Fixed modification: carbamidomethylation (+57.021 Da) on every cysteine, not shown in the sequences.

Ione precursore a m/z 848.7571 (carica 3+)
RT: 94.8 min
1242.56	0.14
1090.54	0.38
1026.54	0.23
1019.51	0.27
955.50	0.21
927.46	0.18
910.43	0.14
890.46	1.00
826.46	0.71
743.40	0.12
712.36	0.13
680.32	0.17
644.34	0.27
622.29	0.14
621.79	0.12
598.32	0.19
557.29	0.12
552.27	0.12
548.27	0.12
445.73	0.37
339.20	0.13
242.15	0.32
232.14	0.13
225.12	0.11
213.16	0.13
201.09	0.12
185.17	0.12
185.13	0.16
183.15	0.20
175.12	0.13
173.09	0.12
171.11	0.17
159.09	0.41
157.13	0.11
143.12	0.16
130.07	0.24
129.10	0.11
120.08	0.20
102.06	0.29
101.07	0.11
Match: LQQDLNNTWEVLAEPIQM(ox)VMR (possible) / LQQDLNNTWEVLAEPIQMVM(ox)R (possible)
Species: Marchantia polymorpha
Matched peaks under the best match: 890.46 [y7] | 826.46 [y7-64] | 159.09 [imm W] | 1090.54 [y9] | 445.73 [y7^2] | 242.15 [b2] | 102.06 [imm E] | 1019.51 [y8] | 1026.54 [y9-64] | 955.50 [y8-64] | 598.32 [b5] | 927.46 [b8] | 680.32 [y5] | 185.13 [internal LA] | 1242.56 [b10] | 910.43 [b8-17] | 339.20 [internal PIQ] | 175.12 [y1] | 712.36 [b6] | 213.16 [internal VL] | 185.17 [internal VL-28] | 552.27 [y4] | 201.09 [internal AE] | 173.09 [internal AE-28] | 101.07 [imm Q] | 157.13 [internal LA-28] | 225.12 [b2-17]

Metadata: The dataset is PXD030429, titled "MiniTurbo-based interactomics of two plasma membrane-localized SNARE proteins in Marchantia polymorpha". Derived from Marchantia polymorpha. Protein digestion was performed with trypsin. Which instrument and fragmentation? Q Exactive and HCD.